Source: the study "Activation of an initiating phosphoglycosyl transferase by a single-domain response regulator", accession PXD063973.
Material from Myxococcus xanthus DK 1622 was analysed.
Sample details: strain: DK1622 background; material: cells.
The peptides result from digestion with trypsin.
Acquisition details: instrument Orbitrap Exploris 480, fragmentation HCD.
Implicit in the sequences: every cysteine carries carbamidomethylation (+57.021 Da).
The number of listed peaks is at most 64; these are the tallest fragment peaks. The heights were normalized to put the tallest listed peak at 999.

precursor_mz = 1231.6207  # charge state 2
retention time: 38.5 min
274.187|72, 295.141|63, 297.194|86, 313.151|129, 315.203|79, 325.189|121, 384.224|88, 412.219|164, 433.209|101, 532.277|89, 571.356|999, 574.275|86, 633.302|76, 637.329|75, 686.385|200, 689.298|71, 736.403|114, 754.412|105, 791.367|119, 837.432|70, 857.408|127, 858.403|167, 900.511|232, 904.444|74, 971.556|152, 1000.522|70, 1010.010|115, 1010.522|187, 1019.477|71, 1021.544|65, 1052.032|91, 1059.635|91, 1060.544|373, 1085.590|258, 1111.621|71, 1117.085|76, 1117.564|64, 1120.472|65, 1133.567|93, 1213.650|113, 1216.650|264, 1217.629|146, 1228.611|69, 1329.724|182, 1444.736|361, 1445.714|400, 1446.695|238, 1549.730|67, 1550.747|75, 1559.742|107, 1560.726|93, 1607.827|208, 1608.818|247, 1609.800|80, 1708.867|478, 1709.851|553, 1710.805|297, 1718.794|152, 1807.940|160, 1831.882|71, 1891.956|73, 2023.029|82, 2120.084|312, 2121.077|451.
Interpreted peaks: 274.187: y2+ +VR | 571.356: y5+ +PTV | 686.385: y6+ +D | 900.511: y8+ +TL | 971.556: y9+ +A | 1085.590: y10+ +N | 1216.650: y11+ +M | 1329.724: y12+ +L | 1444.736: y13+ +D | 1607.827: y14+ +Y | 1708.867: y15+ +T | 1807.940: y16+ +V | 2023.029: y18+ +SQ | 2120.084: y19+ +P | 1060.544: y19++ | 1117.085: y20++ +L | 754.412: b8+ | 1133.567: b11+ +TYD | 1052.032: y19-NH3++ | 325.189: b4-H2O+ | 637.329: b7-H2O+ | 736.403: b8-H2O+ | 837.432: b9-H2O+ | 1000.522: b10-H2O+ | 1228.611: b12-H2O+ | 295.141: int PSQ-H2O | 313.151: int PSQ | 412.219: int PSQV | 1608.818: y14+ isotope | 2121.077: y19+ isotope
Best candidate: AGTLPSQVTYDLMNATLDPTVVR, 90%
Modifications: none
Formula: C107H176N28O36S
Monoisotopic mass: 2461.2523 Da
Mass error: -10.3 ppm
Matched intensity: 59%
Protein's organism: Myxococcus xanthus
Residues the ladder does not order: A1-T3, S6-Q7, T16-L17, P19-V21, V22-R23